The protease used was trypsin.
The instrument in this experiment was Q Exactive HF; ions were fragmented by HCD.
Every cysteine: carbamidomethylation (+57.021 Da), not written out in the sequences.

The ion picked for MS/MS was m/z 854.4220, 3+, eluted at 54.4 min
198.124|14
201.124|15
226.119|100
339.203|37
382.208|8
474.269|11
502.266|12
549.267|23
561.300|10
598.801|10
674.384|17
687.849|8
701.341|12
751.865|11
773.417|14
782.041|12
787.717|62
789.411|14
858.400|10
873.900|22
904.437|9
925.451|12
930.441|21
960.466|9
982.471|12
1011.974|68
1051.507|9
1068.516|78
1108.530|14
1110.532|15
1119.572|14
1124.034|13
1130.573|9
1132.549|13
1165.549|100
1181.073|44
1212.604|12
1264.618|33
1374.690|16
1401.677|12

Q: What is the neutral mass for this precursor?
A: The neutral mass is 2560.244 Da, from (m/z − 1.00728) × 3.

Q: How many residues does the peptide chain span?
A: The peptide is 23 residues long.

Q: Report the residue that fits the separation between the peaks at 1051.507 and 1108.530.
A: Gap: 57.023 | Match: glycine (G) | Residue mass: 57.021

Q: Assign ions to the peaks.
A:
y4+: 474.269
y5+ +S: 561.300
y6+ +L: 674.384
y7+ +D: 789.411
y8+ +D: 904.437
y9+ +F: 1051.507
y10+ +G: 1108.530
y11+ +G: 1165.549
y12+ +V: 1264.618
y13+ +H: 1401.677
y13++: 701.341
y14++ +T: 751.865
y16++ +DE: 873.900
y17++ +I: 930.441
y18++ +Y: 1011.974
y19++ +I: 1068.516
y20++ +Q: 1132.549
y21++ +P: 1181.073
y21+++: 787.717
b2+ +TV: 201.124
y20-NH3++: 1124.034
internal PQ-CO: 198.124
internal PQ: 226.119
internal PQI: 339.203
internal PQIY: 502.266

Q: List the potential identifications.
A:
- TVPQIYIDETHVGGFDDLSALDR - almost certain, 99%